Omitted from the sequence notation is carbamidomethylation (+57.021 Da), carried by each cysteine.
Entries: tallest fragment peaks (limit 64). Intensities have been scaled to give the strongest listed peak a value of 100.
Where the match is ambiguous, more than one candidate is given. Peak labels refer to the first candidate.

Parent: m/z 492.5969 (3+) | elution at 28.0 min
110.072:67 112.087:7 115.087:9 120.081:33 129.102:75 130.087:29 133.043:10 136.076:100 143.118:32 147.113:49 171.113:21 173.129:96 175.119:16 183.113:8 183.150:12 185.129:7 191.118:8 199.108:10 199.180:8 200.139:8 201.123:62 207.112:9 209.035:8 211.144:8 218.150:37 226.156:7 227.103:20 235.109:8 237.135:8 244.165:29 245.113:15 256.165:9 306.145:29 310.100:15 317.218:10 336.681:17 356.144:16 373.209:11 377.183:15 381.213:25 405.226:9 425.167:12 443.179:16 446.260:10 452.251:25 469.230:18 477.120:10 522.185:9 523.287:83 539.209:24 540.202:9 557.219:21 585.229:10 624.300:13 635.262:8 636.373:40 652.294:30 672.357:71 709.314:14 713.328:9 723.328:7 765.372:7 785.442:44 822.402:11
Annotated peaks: 147.113 = y1 | 218.150 = y2 | 381.213 = y3 | 452.251 = y4 | 523.287 = y5 | 636.373 = y6 | 171.113 = b2 | 129.102 = y1-H2O | 130.087 = y1-NH3 | 200.139 = y2-H2O | 201.123 = y2-NH3 | 709.314 = b7-H2O | 822.402 = b8-H2O | 143.118 = a2 | 256.165 = int. IAA | 306.145 = int. AAY | 377.183 = int. AAYA | 443.179 = int. PETD | 557.219 = int. PETDN | 136.076 = imm(Y)
Ranked matches:
  VAPETDNLIAAYAK [99%]
Calculated mass: 1474.7668 Da | Precursor mass error: +1.4 ppm | Bonds covered: 7 of 13 | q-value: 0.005 | Protein: Protein disulfide-isomerase (M513_06612, A0A085N2H7) | Neutral mass: 1474.769 Da
Further peaks fit a co-eluting peptide: TVLPEELGK/2 at m/z 493.28, with 317.218 = y3 | 446.260 = y4 | 672.357 = y6 | 785.442 = y7

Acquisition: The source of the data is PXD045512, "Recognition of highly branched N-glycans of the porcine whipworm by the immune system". The specimen is from Trichuris suis. The digesting enzyme was trypsin. Recorded on Q Exactive.